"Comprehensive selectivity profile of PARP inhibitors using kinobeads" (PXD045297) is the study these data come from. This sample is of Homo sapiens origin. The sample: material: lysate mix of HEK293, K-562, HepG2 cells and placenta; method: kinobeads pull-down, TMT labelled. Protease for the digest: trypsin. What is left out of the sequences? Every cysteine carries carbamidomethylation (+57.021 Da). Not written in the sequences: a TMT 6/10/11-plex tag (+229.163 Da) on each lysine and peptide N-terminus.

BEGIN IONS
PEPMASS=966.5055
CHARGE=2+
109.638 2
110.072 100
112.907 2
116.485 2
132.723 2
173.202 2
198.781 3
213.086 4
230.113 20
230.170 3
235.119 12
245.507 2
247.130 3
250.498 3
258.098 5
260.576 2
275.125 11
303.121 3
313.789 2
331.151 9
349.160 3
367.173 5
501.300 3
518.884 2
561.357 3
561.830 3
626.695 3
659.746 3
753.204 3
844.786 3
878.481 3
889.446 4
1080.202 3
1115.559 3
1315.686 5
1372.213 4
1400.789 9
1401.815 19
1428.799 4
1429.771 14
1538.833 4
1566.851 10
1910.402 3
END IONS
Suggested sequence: RDQNYPGAIAIHHPN, 0.60
Fragment ions:
- 110.07: imm. H
- 213.09: y2-NH3
- 230.11: y2
- 230.17: cleaved tag
- 235.12: int. HP
- 247.13: int. HH-CO
- 275.13: int. HH
- 349.16: y3-H2O
- 367.17: y3
- 501.30: b2
- 889.45: b5-NH3
- 1315.69: b10
- 1400.79: a11
- 1428.80: b11